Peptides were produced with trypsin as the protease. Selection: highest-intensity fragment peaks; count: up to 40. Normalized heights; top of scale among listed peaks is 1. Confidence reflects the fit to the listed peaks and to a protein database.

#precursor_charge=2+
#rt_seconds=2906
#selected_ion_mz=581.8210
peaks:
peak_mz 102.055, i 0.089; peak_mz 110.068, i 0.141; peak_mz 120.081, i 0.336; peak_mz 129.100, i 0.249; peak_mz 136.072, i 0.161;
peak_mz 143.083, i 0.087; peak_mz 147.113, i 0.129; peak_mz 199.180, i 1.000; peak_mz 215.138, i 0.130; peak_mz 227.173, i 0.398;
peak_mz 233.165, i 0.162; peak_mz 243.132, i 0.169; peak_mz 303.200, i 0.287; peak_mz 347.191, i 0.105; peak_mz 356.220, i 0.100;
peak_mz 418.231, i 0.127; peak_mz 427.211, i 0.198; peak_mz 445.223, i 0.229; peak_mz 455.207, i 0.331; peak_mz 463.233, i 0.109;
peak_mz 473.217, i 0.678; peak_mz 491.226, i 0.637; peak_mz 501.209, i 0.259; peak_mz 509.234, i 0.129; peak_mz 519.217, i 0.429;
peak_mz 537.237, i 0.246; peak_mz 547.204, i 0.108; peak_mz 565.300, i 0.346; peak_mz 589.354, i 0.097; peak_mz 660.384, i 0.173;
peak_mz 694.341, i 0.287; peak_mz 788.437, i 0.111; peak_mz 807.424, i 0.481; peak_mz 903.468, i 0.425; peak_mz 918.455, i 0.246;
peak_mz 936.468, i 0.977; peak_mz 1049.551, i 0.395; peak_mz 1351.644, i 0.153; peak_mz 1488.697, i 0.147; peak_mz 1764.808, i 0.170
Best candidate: ILELEFDGVK [99%]
Modified residues: none; Elemental formula: C54H87N11O17; Precursor mass error: -0.6 ppm; Explained intensity: 50%; Cleavages seen: 8 of 9
Assigned peaks: 147.11 y1 | 303.20 y3 | 418.23 y4 | 565.30 y5 | 694.34 y6 | 807.42 y7 | 936.47 y8 | 1049.55 y9 | 227.17 b2 | 356.22 b3 | 918.46 y8-H2O | 199.18 a2 | 215.14 LE-CO internal | 243.13 LE internal | 102.06 imm E | 120.08 imm F